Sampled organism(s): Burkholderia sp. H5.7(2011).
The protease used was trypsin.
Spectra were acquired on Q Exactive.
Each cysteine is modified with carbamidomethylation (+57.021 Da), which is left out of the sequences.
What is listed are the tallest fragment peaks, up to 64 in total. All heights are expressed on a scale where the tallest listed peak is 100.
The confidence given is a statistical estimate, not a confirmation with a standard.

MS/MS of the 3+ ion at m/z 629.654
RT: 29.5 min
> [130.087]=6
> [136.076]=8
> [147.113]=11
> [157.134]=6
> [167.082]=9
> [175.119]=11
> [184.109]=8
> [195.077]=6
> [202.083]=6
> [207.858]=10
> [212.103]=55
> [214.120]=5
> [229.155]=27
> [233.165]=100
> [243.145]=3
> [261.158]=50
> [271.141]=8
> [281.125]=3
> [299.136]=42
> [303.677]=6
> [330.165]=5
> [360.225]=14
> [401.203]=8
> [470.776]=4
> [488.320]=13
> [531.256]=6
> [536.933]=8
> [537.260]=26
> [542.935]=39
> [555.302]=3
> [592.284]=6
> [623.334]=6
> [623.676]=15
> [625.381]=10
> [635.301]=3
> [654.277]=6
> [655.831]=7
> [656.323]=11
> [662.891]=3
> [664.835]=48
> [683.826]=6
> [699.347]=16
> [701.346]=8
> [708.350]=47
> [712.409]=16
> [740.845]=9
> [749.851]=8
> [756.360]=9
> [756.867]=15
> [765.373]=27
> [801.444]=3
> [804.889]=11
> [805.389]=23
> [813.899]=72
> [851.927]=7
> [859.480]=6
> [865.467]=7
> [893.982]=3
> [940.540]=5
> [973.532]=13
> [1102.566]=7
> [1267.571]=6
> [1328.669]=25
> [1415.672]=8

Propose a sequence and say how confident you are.
#1 IFPNSPEENFSHKVNK [0.99]

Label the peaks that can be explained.
* 147.113 = y1
* 360.225 = y3
* 488.320 = y4
* 625.381 = y5
* 712.409 = y6
* 859.480 = y7
* 973.532 = y8
* 1102.566 = y9
* 1328.669 = y11
* 664.835 = y11²⁺
* 708.350 = y12²⁺
* 765.373 = y13²⁺
* 542.935 = y14³⁺
* 261.158 = b2
* 813.899 = b14²⁺
* 130.087 = y1-NH3
* 243.145 = y2-H2O
* 655.831 = y11-H2O²⁺
* 656.323 = y11-NH3²⁺
* 699.347 = y12-H2O²⁺
* 756.360 = y13-H2O²⁺
* 804.889 = b14-H2O²⁺
* 805.389 = b14-NH3²⁺
* 233.165 = a2
* 184.109 = int(PN-CO)
* 202.083 = int(NS)
* 212.103 = int(PN)
* 214.120 = int(VN)
* 281.125 = int(PNS-H2O)
* 299.136 = int(PNS)
* 654.277 = int(PNSPEE)
* 756.867 = y13-H2O²⁺ isotope